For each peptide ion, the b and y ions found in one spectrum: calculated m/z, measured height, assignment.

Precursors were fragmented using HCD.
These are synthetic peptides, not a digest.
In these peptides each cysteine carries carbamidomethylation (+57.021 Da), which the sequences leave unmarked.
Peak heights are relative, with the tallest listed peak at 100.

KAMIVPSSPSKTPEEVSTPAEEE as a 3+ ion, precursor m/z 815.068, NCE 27
148.060	38 y(1)
200.139	3 b(2)
277.103	20 y(2)
331.180	4 b(3)
406.146	7 y(3)
444.264	13 b(4)
543.332	87 b(5)
574.235	100 y(5)
614.342	7 b(12)^2
640.385	3 b(6)
675.283	10 y(6)
727.390	8 b(14)^2
762.315	5 y(7)
791.911	17 b(15)^2
841.445	28 b(16)^2
884.961	13 b(17)^2
935.485	52 b(18)^2
1019.530	21 b(20)^2
1084.051	27 b(21)^2
1148.573	10 b(22)^2
1158.052	4 y(22)^2

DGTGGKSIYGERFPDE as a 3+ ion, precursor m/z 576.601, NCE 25
148.060	59 y(1)
173.056	18 b(2)
263.087	9 y(2)
274.103	19 b(3)
302.140	1 b(7)^2
331.125	2 b(4)
358.682	1 b(8)^2
360.140	36 y(3)
388.146	1 b(5)
396.680	1 y(6)^2
425.190	15 y(7)^2
440.214	3 b(9)^2
468.725	1 b(10)^2
506.722	48 y(8)^2
516.241	7 b(6)
563.264	1 y(9)^2
603.273	18 b(7)
611.297	17 b(12)^2
663.310	17 y(5)
670.828	12 y(11)^2
684.831	31 b(13)^2
699.338	24 y(12)^2
716.357	53 b(8)
727.849	98 y(13)^2
733.357	8 b(14)^2
778.373	36 y(14)^2
790.871	48 b(15)^2
792.352	17 y(6)
806.884	4 y(15)^2
849.374	100 y(7)
879.421	5 b(9)
936.442	1 b(10)
1012.437	31 y(8)
1065.485	1 b(11)
1125.521	1 y(9)
1212.553	4 y(10)

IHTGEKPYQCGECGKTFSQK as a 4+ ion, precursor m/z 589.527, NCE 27
147.113	5 y(1)
251.150	37 b(2)
352.198	4 b(3)
478.237	4 y(8)^2
509.272	1 y(4)
563.917	5 y(14)^3
571.269	3 y(10)^2
606.615	2 y(15)^3
610.320	3 y(5)
651.284	4 y(11)^2
666.357	2 b(6)
668.637	14 y(17)^3
694.312	2 b(18)^3
700.817	3 b(12)^2
702.319	100 y(18)^3
715.314	2 y(12)^2
748.005	5 y(19)^3
795.436	2 y(7)
845.372	8 y(14)^2
955.467	2 y(8)